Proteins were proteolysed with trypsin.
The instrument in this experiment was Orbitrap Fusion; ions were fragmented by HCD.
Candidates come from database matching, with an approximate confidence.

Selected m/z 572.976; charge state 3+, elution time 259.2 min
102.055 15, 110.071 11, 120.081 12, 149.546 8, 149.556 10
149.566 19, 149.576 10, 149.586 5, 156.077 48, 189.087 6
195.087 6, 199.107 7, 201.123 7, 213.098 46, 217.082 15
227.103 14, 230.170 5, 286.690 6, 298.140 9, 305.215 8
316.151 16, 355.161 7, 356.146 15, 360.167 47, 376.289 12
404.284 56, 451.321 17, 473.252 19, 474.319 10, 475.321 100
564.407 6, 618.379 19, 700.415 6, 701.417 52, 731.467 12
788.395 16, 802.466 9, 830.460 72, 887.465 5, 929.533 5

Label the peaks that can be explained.
imm. E at 102.055, imm. H at 110.071, imm. F at 120.081, y1+ at 156.077, internal SE-CO at 189.087, y2-H2O+ at 195.087, internal PE-CO at 199.107, y2+ at 213.098, internal SE at 217.082, internal PE at 227.103, internal APE at 298.140, cleaved tag at 305.215, internal EVS at 316.151, internal PEE at 356.146, y3+ at 360.167, a1+ at 376.289, b1+ at 404.284, y4+ at 473.252, b2+ at 475.321, b4+ at 701.417, y7+ at 788.395, a5+ at 802.466, b5+ at 830.460, y8+ at 887.465, b6+ at 929.533

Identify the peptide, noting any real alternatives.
{"(tmtpro)-VAPEEVSEVIFGH": 0.99}